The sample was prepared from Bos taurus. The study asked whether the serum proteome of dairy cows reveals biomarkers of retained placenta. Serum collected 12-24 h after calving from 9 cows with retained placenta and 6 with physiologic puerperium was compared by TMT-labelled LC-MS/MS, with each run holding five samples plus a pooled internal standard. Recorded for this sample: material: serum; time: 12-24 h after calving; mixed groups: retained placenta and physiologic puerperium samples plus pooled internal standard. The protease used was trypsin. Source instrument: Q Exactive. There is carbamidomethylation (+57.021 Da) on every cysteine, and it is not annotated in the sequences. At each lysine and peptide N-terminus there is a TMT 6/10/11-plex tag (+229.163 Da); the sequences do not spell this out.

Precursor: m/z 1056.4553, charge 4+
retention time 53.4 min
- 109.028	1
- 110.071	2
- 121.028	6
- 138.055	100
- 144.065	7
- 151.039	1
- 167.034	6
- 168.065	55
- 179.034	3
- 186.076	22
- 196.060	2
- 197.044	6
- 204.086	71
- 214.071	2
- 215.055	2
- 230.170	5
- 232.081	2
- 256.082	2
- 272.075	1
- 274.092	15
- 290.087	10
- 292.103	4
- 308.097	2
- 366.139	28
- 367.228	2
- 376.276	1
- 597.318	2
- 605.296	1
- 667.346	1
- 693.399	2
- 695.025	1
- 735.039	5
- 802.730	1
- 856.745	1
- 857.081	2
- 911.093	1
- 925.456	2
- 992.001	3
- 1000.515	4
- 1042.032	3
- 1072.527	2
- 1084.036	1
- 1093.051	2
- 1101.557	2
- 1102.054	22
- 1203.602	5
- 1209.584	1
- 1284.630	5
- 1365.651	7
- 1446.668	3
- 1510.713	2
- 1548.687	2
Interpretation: HTEQAEFHVSDN[+2220.7674]K isolated at M+2 (very likely, 90%)
Modified residues: an N-glycan of composition HexNAc4Hex5NeuAc1NeuGc1 on N12
Molecular formula: C165[13C]8H272N28[15N]2O90
Theoretical neutral mass: 4219.7839 Da
Share of listed intensity explained: 89%
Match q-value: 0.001
Order taken from the database: T2-E3, Q4-E6, V9-D11
Assigned peaks:
m/z 110.071: Imm-H
m/z 138.055: oxonium HexNAc fragment
m/z 144.065: oxonium HexNAc fragment
m/z 168.065: oxonium HexNAc-2H2O
m/z 186.076: oxonium HexNAc-H2O
m/z 204.086: oxonium HexNAc
m/z 230.170: intact tag
m/z 274.092: oxonium NeuAc-H2O
m/z 290.087: oxonium NeuGc-H2O
m/z 292.103: oxonium NeuAc
m/z 308.097: oxonium NeuGc
m/z 366.139: oxonium HexHexNAc
m/z 367.228: b1
m/z 376.276: y1
m/z 597.318: b3
m/z 605.296: b8^2
m/z 667.346: Y0^3
m/z 735.039: Y1^3
m/z 802.730: Y2^3
m/z 856.745: Y3^3
m/z 857.081: Y3^3 isotope
m/z 925.456: b6
m/z 1000.515: Y0^2
m/z 1072.527: b7
m/z 1102.054: Y1^2
m/z 1203.602: Y2^2
m/z 1209.584: b8
m/z 1284.630: Y3^2
m/z 1365.651: Y4^2
m/z 1446.668: Y5^2
m/z 1510.713: b11